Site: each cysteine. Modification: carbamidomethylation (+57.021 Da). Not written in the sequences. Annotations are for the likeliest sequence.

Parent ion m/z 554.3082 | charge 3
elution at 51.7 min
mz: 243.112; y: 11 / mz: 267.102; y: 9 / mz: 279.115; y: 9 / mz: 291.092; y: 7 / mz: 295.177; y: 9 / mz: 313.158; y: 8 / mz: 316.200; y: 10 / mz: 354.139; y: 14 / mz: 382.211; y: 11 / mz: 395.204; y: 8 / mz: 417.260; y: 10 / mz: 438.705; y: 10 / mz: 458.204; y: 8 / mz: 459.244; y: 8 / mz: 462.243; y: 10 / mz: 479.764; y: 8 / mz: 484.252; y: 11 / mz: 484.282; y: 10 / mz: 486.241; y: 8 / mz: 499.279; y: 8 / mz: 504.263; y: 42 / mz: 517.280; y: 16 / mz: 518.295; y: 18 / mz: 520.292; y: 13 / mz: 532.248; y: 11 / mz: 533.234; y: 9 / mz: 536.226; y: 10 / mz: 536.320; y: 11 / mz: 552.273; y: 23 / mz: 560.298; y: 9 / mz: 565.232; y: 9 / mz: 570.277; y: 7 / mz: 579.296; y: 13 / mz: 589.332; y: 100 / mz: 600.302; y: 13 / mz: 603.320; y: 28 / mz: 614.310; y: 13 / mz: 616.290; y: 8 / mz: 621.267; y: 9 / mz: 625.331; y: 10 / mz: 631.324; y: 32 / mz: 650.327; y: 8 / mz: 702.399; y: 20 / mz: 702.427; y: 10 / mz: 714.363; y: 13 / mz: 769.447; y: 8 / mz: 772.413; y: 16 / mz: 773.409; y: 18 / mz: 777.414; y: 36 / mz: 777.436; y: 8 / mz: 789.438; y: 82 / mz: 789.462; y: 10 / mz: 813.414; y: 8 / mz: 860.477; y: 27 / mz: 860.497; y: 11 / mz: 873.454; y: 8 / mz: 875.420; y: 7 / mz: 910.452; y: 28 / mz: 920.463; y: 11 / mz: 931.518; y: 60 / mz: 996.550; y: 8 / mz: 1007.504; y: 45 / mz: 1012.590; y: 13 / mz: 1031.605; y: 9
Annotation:
b4 243.112
b6 484.252
y5 518.295
y6 589.332
b7 631.324
y7 702.427
y8-NH3 772.413
y8 789.438
y9 860.477
y10 931.518
y11-H2O 1012.590
Top hit: GGAGLQFVAASIANSGLK (0.99)
Mods: none; Explained intensity: 36%

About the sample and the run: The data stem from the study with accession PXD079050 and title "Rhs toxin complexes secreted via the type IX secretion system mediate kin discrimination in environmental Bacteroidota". Source species: Chryseobacterium nematophagum. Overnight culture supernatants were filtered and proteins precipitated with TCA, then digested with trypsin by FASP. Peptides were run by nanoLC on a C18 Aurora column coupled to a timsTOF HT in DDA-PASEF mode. Sample conditions: material: culture supernatant (secreted proteins); genotype: wild type; time: overnight culture; extract: TCA precipitation. Proteins were digested with trypsin. Acquisition instrument: timsTOF HT.